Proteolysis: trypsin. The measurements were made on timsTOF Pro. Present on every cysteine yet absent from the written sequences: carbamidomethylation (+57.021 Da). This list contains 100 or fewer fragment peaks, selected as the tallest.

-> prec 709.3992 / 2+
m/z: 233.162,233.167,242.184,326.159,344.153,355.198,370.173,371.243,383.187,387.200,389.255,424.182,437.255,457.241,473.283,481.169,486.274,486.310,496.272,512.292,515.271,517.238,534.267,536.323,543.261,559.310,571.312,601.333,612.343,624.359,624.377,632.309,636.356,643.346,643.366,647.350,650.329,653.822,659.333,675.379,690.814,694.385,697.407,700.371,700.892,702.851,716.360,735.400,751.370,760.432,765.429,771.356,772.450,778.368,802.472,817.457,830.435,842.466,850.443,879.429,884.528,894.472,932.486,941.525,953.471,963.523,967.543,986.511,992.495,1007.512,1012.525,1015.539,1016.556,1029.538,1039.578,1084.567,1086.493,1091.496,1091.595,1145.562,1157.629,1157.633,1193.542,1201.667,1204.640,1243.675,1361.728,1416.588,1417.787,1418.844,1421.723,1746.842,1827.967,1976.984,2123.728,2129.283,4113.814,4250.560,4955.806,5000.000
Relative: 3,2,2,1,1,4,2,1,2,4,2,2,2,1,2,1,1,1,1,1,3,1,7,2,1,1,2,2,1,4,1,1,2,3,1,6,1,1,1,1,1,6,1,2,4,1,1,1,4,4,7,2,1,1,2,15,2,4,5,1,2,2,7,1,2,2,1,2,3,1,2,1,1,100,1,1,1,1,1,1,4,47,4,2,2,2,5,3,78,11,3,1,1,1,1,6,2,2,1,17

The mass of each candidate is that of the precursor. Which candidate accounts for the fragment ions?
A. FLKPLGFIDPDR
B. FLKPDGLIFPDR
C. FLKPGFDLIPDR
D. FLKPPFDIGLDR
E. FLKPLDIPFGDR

FLKPDGLIFPDR, choice B.

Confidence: very strong
Peak labels:
| m/z | ion |
|---|---|
| 233.167 | a2 |
| 242.184 | int LK |
| 370.173 | y3-NH3 |
| 371.243 | b3-H2O |
| 387.200 | y3 |
| 389.255 | b3 |
| 486.310 | b4 |
| 515.271 | y9^2 |
| 517.238 | y4-NH3 |
| 534.267 | y4 |
| 601.333 | b5 |
| 643.346 | int PDGLIF |
| 647.350 | y5 |
| 760.432 | y6 |
| 817.457 | y7 |
| 884.528 | b8 |
| 932.486 | y8 |
| 1029.538 | y9 |
| 1157.633 | y10 |
| 1243.675 | b11 |
| 1417.787 | precursor |